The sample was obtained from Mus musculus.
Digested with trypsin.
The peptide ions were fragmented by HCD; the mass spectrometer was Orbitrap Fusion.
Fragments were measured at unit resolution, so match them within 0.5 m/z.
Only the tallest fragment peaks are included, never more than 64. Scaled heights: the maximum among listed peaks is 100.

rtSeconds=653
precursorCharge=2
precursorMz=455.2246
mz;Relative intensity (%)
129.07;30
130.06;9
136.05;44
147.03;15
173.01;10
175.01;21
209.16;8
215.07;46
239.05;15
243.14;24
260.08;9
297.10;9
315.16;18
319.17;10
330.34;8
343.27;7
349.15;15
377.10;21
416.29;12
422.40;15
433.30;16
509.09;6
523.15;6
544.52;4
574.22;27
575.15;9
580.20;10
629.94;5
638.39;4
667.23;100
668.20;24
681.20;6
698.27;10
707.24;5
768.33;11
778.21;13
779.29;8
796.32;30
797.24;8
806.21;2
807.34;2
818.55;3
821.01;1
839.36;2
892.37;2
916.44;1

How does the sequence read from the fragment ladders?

The uncharged mass of the precursor at m/z 455.2246 (2+) is 908.435 Da.

Here is the y series, read from the C-terminus and starting from water plus a proton (19.018):
y1 175.01: +155.99 = R
y3 319.17: +144.16 = a gap, perhaps G + S
y4 433.30: +114.13 = N
y5 580.20: +146.90 = F
y6 667.23: +87.03 = S
y7 796.32: +129.09 = E
Step from the last y ion to MH+: 113.12 = L/I

These singly charged ions give only part of the sequence: LESFN(144.16 Da)R. Read L as L or I.

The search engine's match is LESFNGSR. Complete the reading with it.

144.16 Da is GS, whose residues add up to 144.053.
Its calculated mass is 908.435 Da, and the precursor gives 908.435.

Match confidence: 99%
Ions assigned: y1+ (175.01), y3+ (319.17), y4+ (433.30), y5+ (580.20), y6+ (667.23), y7+ (796.32), b2+ (243.14), b5-NH3+ (574.22), a2+ (215.07), a7+ (707.24), b5-NH3+ iso1 (575.15), y6+ iso1 (668.20), y7+ iso1 (797.24)